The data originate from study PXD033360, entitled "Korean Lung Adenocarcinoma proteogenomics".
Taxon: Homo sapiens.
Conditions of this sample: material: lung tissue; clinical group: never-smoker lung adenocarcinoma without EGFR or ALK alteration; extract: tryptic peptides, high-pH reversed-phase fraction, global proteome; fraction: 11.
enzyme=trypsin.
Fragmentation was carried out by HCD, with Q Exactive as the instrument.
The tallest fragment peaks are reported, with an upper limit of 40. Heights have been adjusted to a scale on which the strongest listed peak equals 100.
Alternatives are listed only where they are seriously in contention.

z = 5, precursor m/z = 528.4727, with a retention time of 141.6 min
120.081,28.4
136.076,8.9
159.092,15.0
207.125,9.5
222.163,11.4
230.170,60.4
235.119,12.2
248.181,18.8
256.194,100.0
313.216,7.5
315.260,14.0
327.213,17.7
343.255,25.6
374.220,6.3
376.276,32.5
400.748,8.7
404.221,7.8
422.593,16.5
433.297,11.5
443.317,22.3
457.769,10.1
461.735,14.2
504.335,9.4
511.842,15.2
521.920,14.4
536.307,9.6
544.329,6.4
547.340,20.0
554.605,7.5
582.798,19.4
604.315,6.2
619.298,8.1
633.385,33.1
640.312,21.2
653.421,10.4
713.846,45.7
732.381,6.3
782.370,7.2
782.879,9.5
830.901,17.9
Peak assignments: 376.28: y1; 536.31: y2; 404.22: y4 2+; 461.74: y5 2+; 582.80: y7 2+; 640.31: y8 2+; 713.85: y9 2+; 782.37: y10 2+; 521.92: y10 3+; 830.90: y11 2+; 343.26: b1; 653.42: b4-CH4SO; 315.26: a1; 120.08: imm F; 230.17: whole tag
Peptide matches:
* [TMT6plex]-IM[Oxidation]INFNPHFDLEDRDC[Carbamidomethyl]K[TMT6plex], 90%
Mods: a TMT 6/10/11-plex tag on the N-terminus, oxidation on M2, carbamidomethylation on C16 and a TMT 6/10/11-plex tag on K17
Formula: C110[13C]8H182N28[15N]2O34S2
Calculated monoisotopic mass: 2637.3085 Da
Backbone bonds with an ion: 10 of 16
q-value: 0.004
Taxon: Homo sapiens
Observed mass: 2637.327 Da
Order taken from the database: M2-N6, L11-E12, R14-D15